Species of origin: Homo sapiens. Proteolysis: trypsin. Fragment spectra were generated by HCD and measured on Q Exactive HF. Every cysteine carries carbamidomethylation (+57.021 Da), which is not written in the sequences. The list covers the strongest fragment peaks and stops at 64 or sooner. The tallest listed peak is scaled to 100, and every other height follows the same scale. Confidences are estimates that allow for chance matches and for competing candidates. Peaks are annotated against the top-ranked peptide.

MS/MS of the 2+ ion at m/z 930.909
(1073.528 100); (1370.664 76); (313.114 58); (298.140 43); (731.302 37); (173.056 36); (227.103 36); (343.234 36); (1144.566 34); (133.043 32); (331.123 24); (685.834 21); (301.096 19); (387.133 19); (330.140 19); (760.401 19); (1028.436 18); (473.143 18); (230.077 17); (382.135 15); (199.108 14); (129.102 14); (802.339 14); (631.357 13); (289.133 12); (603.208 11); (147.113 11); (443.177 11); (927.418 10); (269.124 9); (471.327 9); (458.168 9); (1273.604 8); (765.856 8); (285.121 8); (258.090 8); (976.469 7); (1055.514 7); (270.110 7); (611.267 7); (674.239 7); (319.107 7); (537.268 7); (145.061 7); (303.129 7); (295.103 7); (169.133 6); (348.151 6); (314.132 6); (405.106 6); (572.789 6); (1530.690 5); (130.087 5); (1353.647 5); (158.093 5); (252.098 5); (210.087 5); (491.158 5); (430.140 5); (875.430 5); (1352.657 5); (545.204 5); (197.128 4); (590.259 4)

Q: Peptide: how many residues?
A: 16 residues in total.

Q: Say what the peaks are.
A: 1073.528 (y9); 1370.664 (y12); 313.114 (b3-H2O); 298.140 (PEA internal); 731.302 (PTDECK internal); 173.056 (b1); 227.103 (PE internal); 343.234 (y3); 1144.566 (y10); 133.043 (immonium C(cam)); 331.123 (b3); 685.834 (y12++); 301.096 (GTC-H2O internal); 387.133 (CPE internal); 760.401 (y6); 473.143 (b4-H2O); 230.077 (b2); 199.108 (PT internal); 129.102 (y1-H2O); 631.357 (y5); 289.133 (CK internal); 603.208 (PTDEC internal); 147.113 (y1); 443.177 (PTDE internal); 471.327 (y4); 458.168 (CPEA internal); 1273.604 (y11); 765.856 (y13++); 258.090 (CP internal); 976.469 (y8); 1055.514 (y9-H2O); 611.267 (PEAPTD internal); 319.107 (GTC internal); 537.268 (y9++); 145.061 (a1); 303.129 (a3); 169.133 (PV-CO internal); 314.132 (PTD internal); 405.106 (DEC internal); 572.789 (y10++); 1530.690 (y13); 130.087 (y1-NH3); 1353.647 (y12-NH3); 491.158 (b4); 875.430 (y7); 1352.657 (y12-H2O); 197.128 (PV internal)

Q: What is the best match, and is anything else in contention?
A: [Carbamyl]-EGTCPEAPTDECKPVK
Chance of being right: 90%
Also possible: none found

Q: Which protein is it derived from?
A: Serotransferrin (TF, P02787), residues 347 to 362.